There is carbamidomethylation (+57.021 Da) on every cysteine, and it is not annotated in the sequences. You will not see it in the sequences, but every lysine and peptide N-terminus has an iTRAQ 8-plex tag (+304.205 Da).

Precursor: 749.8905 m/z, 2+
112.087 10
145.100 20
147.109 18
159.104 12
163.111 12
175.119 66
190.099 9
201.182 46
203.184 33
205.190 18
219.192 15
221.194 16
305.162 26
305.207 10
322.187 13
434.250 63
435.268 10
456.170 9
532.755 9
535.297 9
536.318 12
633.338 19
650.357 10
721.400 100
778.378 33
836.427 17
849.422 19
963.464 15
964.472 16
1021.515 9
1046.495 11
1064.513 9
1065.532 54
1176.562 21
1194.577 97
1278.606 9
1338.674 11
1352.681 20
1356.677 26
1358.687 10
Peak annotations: 175.119 -> y(1) +R; 322.187 -> y(2) +F; 435.268 -> y(3) +I; 536.318 -> y(4) +T; 650.357 -> y(5) +N; 721.400 -> y(6) +A; 836.427 -> y(7) +D; 964.472 -> y(8) +Q; 1065.532 -> y(9) +T; 434.250 -> b(1) +E; 535.297 -> b(2) +T; 778.378 -> b(4) +QD; 849.422 -> b(5) +A; 963.464 -> b(6) +N; 1064.513 -> b(7) +T; 305.162 -> y(2)-NH3; 633.338 -> y(5)-NH3; 1046.495 -> b(7)-H2O; 112.087 -> immonium R-NH3
Assignment: ETQDANTIFR
Match probability: 99%
Mods: only the fixed ones
Chemical formula: C57[13C]7H103N18[15N]O22
Organism: Capra hircus
Neutral mass: 1497.766 Da
Order not shown by the fragments: none

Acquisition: The sample comes from Capra hircus. Conditions of this sample: strain: Anhui white goat; material: ovary; itraq mix: prepubertal and pubertal ovaries. The protease used was trypsin. Data acquired on Q Exactive HF.